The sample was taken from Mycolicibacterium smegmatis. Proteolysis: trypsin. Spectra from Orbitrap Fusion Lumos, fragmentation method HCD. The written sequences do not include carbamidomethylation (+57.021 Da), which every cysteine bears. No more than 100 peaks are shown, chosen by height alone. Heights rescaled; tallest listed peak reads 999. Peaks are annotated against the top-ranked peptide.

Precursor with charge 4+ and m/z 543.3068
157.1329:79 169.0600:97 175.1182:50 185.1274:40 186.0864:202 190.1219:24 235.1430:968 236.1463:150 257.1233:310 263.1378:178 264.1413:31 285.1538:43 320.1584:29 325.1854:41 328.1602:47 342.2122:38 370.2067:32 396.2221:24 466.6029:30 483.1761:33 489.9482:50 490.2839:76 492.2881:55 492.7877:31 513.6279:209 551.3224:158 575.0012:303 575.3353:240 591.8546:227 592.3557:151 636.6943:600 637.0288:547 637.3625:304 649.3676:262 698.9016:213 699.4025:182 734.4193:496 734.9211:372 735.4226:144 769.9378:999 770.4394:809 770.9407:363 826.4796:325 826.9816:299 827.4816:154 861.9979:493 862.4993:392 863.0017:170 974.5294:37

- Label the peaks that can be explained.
  y(1) 175.1182 | y(10) 2+ 492.2881 | y(12) 2+ 591.8546 | y(13) 2+ 649.3676 | y(14) 2+ 698.9016 | y(15) 2+ 734.4193 | y(15) 3+ 489.9482 | y(16) 2+ 769.9378 | y(16) 3+ 513.6279 | y(17) 2+ 826.4796 | y(17) 3+ 551.3224 | y(18) 2+ 861.9979 | y(18) 3+ 575.0012 | y(20) 3+ 636.6943 | b(2) 263.1378 | b(3) 320.1584 | a(2) 235.1430 | internal AI-CO 157.1329 | internal AI 185.1274 | internal GQ 186.0864 | internal GQA 257.1233 | internal VGQ 285.1538 | internal GQAI 370.2067 | a(2) iso1 236.1463 | b(2) iso1 264.1413 | y(15) 3+ iso1 490.2839 | y(10) 2+ iso1 492.7877 | y(18) 3+ iso1 575.3353 | y(12) 2+ iso1 592.3557 | y(20) 3+ iso1 637.0288 | y(20) 3+ iso2 637.3625 | y(14) 2+ iso1 699.4025 | y(15) 2+ iso1 734.9211 | y(15) 2+ iso2 735.4226 | y(16) 2+ iso1 770.4394 | y(16) 2+ iso2 770.9407 | y(17) 2+ iso1 826.9816 | y(17) 2+ iso2 827.4816 | y(18) 2+ iso1 862.4993 | y(18) 2+ iso2 863.0017

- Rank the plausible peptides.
  YVGQAIAAVDKAGAAALAPTRR
Confidence: near certain, 99%

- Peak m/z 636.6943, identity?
  Ion: y(20) 3+. m/z: 636.6943. Corresponds to the last 20 residues (GQAIAAVDKAGAAALAPTRR), charge 3+.

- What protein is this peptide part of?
  Monooxygenase (MSMEG_1030, A0QR91), residues 410 to 431 (other genes whose proteins hold it: 1).

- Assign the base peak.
  Ion y(16) 2+ is the peak at m/z 769.9378: the last 16 residues (AAVDKAGAAALAPTRR), charge 2+.